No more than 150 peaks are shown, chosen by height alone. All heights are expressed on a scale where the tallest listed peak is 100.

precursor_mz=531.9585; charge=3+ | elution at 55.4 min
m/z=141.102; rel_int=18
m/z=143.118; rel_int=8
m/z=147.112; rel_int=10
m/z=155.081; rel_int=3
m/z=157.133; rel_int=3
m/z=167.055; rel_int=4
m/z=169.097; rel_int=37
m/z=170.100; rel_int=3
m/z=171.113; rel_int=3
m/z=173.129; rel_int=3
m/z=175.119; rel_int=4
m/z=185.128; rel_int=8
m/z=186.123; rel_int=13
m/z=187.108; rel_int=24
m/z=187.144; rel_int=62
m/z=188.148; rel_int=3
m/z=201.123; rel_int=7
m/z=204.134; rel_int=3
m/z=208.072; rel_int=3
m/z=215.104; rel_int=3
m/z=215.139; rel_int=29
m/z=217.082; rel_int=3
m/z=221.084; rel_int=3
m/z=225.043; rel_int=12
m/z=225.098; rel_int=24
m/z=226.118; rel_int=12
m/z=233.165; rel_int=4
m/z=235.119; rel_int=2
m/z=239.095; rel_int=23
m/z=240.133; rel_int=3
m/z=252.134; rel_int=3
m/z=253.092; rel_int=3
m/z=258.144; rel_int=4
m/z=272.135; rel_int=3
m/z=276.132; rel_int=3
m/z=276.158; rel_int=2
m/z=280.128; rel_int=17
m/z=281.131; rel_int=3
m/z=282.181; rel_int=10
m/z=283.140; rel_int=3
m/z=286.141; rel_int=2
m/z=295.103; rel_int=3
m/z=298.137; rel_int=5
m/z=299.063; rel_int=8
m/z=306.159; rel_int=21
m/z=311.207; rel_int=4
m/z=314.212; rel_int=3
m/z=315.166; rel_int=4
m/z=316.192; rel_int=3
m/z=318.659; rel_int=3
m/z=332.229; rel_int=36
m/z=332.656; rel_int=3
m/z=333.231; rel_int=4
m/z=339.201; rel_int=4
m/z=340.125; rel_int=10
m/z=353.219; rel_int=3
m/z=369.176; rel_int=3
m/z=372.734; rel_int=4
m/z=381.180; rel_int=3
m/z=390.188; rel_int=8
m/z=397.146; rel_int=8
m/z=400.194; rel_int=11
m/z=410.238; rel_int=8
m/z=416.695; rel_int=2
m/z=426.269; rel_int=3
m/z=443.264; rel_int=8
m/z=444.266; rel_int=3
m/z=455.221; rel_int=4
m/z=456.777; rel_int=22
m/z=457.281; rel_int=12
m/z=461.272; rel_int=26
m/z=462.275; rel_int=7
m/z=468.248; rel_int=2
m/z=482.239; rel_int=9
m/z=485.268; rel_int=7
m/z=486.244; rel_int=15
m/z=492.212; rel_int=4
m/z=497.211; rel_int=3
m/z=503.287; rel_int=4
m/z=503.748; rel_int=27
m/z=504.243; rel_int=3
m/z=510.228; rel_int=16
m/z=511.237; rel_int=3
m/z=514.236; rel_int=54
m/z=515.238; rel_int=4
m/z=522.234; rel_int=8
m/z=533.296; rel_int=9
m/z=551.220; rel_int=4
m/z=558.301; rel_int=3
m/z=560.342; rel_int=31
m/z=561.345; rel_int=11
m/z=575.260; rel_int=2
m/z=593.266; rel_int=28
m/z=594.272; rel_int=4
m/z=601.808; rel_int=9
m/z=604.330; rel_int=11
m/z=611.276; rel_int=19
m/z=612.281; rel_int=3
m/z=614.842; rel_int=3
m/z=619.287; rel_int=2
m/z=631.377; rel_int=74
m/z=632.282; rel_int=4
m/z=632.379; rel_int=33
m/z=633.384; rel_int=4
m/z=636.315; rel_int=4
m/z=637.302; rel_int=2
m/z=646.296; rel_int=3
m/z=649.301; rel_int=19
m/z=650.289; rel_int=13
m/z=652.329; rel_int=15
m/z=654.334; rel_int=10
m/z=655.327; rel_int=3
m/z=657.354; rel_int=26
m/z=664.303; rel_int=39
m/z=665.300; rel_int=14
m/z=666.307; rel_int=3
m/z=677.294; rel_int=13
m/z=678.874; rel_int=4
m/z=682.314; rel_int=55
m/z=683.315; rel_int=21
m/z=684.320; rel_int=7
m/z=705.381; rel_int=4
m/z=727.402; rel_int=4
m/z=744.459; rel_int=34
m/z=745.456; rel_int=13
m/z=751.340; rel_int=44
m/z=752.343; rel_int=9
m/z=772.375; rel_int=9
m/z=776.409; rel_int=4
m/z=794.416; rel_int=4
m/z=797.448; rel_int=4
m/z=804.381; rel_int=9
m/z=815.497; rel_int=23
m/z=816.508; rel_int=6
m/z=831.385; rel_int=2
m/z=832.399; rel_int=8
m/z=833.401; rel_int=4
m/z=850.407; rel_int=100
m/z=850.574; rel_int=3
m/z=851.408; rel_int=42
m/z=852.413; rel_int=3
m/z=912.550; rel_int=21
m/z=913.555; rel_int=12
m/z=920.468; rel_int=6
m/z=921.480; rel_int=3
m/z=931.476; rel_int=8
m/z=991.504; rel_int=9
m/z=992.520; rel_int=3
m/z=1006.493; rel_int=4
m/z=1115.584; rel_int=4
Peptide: SHDGLTAPAIAVEKK[Carbamidomethyl]
Chance of being right: 0.60
Other candidates: SHDGLTAPAIAVEK[Carbamidomethyl]K [0.30]
From protein: Large ribosomal subunit protein bL32 (rpmF, Q6MLJ4) | Organism: Bdellovibrio bacteriovorus | Neutral mass: 1592.854 Da
Peak labels (best match): [(850.407, "b9"), (631.377, "y5"), (187.144, "int(LT-CO)"), (682.314, "b7"), (851.408, "b9 M+1"), (664.303, "b7-H2O"), (169.097, "int(AP)"), (332.229, "y2"), (744.459, "y6"), (632.379, "y5 M+1"), (560.342, "y4"), (215.139, "int(LT)"), (593.266, "b6-H2O"), (461.272, "y3"), (187.108, "y1-NH3"), (225.098, "b2"), (815.497, "y7"), (456.777, "y8(2+)"), (912.550, "y8"), (683.315, "b7 M+1"), (611.276, "b6"), (141.102, "int(AP-CO)"), (510.228, "b5"), (665.300, "b7-H2O M+1"), (186.123, "y1-H2O"), (745.456, "y6 M+1"), (457.281, "y8(2+) M+1"), (913.555, "y8 M+1"), (561.345, "y4 M+1"), (340.125, "b3"), (282.181, "int(PAI)"), (397.146, "b4"), (185.128, "int(AI)"), (832.399, "b9-H2O"), (443.264, "y3-H2O"), (390.188, "b8(2+)"), (143.118, "int(GL-CO)"), (684.320, "b7 M+2"), (462.275, "y3 M+1"), (258.144, "int(EK)"), (594.272, "b6-H2O M+1"), (833.401, "b9-H2O M+1"), (633.384, "y5 M+2"), (372.734, "y6(2+)"), (333.231, "y2 M+1"), (1115.584, "b12-H2O"), (852.413, "b9 M+2"), (612.281, "b6 M+1"), (381.180, "b8-H2O(2+)"), (444.266, "y3-H2O M+1"), (240.133, "int(APA)"), (316.192, "y5(2+)"), (666.307, "b7-H2O M+2"), (188.148, "int(LT-CO) M+1"), (171.113, "int(GL)"), (170.100, "int(AP) M+1"), (253.092, "int(HD)"), (157.133, "int(AI-CO)"), (353.219, "int(APAI)"), (332.656, "b7-H2O(2+)"), (204.134, "y1"), (286.141, "int(DGL)")]

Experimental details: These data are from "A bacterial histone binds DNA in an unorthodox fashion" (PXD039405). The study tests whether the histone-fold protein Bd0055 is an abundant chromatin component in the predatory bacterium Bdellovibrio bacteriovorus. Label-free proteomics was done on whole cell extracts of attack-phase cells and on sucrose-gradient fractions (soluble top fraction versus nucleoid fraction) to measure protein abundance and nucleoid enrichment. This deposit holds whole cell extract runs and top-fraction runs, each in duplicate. Experimental condition: organism: Bdellovibrio bacteriovorus; material: cells; extract: whole cell extract; method: Q Exactive, HCD, 120 min gradient. Digestion protease: trypsin. The technique used to fragment the peptides was HCD.